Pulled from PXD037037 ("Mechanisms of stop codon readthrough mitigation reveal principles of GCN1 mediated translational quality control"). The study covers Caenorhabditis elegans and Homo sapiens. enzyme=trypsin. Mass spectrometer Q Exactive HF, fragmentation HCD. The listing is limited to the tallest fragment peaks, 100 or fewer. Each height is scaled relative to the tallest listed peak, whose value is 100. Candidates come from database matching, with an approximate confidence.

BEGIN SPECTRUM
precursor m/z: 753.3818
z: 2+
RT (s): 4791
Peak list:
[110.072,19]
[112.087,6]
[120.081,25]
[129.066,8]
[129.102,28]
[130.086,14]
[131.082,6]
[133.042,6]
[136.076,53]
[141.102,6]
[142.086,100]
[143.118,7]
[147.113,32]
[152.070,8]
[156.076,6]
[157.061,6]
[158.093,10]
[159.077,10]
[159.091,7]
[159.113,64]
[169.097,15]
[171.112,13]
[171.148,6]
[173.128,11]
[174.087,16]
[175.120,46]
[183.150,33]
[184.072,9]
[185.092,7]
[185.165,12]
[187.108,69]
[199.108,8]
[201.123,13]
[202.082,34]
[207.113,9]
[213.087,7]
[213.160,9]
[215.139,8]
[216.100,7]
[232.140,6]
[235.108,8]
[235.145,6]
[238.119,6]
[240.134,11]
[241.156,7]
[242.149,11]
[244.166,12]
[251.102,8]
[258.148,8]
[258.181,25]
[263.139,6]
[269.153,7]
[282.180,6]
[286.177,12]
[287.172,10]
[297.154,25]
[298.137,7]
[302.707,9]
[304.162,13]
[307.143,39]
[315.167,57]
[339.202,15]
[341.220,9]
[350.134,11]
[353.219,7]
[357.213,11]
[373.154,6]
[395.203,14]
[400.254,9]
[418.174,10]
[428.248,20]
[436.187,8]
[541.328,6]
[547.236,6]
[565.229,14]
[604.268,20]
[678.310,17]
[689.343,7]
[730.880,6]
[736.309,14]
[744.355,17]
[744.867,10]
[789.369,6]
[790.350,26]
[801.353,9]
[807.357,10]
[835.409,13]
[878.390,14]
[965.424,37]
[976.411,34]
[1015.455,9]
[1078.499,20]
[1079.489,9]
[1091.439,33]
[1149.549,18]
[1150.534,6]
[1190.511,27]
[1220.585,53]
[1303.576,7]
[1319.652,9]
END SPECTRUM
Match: K(cm)VAALSAELEEC(cam)K
Est. probability: 75%
Not ruled out: other, probability 25%
Measured neutral mass: 1504.749 Da
Ions assigned: y1 +K (147.11), y2 +C(cam) (307.14), y3 +E (436.19), y4 +E (565.23), y5 +L (678.31), y6 +E (807.36), y7 +A (878.39), y8 +S (965.42), y9 +L (1078.50), y10 +A (1149.55), y11 +A (1220.59), y12 +V (1319.65), b2 +K(cm)V (286.18), b3 +A (357.21), b4 +A (428.25), b5 +L (541.33), y1-H2O (129.10), y1-NH3 (130.09), y3-H2O (418.17), b2-NH3 (269.15), b3-H2O (339.20), a1 (159.11), a2 (258.18), a4 (400.25), prec-NH3++ (744.87), int. VAA (242.15), imm. C(cam) (133.04)